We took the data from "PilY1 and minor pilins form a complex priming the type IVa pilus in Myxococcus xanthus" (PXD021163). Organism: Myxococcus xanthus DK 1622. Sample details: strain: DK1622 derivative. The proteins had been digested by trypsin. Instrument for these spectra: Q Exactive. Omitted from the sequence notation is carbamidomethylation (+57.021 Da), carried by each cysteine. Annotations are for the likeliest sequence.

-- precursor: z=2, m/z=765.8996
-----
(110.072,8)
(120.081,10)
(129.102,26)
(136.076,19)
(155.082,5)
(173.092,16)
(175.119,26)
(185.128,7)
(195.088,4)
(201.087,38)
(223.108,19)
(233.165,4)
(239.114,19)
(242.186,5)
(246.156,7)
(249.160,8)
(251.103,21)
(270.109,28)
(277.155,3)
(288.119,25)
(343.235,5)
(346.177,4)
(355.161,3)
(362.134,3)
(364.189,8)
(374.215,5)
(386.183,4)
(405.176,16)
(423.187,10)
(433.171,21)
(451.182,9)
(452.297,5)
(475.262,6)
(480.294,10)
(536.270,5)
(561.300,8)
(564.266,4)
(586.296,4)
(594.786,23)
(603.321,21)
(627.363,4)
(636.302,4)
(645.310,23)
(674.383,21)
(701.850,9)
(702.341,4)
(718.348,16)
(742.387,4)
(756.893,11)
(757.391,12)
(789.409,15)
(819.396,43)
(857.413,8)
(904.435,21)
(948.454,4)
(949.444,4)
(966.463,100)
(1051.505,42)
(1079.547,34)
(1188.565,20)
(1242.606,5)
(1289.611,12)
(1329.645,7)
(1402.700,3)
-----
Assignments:
ion	m/z
y1 +R	175.119
y5	561.300
y6 +L	674.383
y7 +D	789.409
y8 +D	904.435
y9 +F	1051.505
y10 +H	1188.565
y10²⁺	594.786
y11 +T	1289.611
y11²⁺	645.310
y12 +L	1402.700
y12²⁺	701.850
b2 +KL	242.186
b3 +T	343.235
b4 +H	480.294
b5 +F	627.363
b6 +D	742.387
b7 +D	857.413
y11-H2O²⁺	636.302
a4	452.297
precursor-H2O²⁺	756.893
precursor-NH3²⁺	757.391
internal THF	386.183
immonium H	110.072
immonium F	120.081
Putative peptide: KLTHFDDLGSLER
Estimated confidence: 0.99
Alternatives: none
Modified residues: none
Chemical formula: C67H107N19O22
Calculated monoisotopic mass: 1529.7838 Da
Error: +0.5 ppm
Explained intensity: 35%
Apparently also in the isolation window: AESYIFTDQTQAR, charge 2, m/z 765.36; its peaks: b2 201.087, y2 246.156, b3 288.119, y3 374.215, b4 451.182, y4 475.262, b5 564.266, y5 603.321, y6 718.348, y7 819.396, y8 966.463, y9 1079.547, y10 1242.606, y11 1329.645